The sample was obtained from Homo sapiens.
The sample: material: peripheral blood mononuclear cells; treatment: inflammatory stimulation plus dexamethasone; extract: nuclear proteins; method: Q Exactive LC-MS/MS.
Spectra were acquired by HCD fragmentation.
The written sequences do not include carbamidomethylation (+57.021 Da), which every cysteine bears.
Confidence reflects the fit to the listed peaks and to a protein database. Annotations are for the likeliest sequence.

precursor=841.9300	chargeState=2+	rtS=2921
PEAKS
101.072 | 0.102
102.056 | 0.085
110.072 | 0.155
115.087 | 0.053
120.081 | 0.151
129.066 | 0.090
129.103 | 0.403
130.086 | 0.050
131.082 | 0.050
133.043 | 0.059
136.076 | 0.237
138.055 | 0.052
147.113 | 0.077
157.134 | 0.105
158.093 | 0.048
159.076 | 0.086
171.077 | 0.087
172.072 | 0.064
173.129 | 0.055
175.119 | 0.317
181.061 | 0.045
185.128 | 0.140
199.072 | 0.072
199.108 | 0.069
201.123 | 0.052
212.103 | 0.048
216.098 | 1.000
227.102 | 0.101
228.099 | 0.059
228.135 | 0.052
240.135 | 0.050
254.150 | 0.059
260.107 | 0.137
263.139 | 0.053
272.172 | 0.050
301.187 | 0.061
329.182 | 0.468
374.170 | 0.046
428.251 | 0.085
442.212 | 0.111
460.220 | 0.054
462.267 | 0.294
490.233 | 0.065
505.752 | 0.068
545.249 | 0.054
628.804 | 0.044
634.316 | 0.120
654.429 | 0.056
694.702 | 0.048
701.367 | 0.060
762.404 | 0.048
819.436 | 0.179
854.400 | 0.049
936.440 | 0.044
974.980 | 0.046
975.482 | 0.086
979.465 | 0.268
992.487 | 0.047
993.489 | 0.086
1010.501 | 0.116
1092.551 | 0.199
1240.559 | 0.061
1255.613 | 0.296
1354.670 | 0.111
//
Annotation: 133.043 [immonium C(cam)] | 136.076 [immonium Y] | 158.093 [y1-NH3] | 173.129 [internal-SI-CO] | 175.119 [y1] | 199.072 [b2-NH3] | 201.123 [internal-SI] | 216.098 [b2] | 228.135 [internal-NI] | 263.139 [internal-VY] | 301.187 [a3] | 329.182 [b3] | 428.251 [b4] | 462.267 [y4] | 490.233 [y9 2+] | 634.316 [y6] | 762.404 [y7] | 819.436 [y8] | 979.465 [y9] | 1092.551 [y10] | 1255.613 [y11] | 1354.670 [y12]
Peptide call: TNIVYLCGKGDSSIR
Estimated confidence: secure
Calculated mass: 1681.8458 Da; Mass error: -0.2 ppm; Taxon: Homo sapiens; Observed mass: 1681.845 Da; Order taken from the database: T1-N2, G10-D11, S12-I14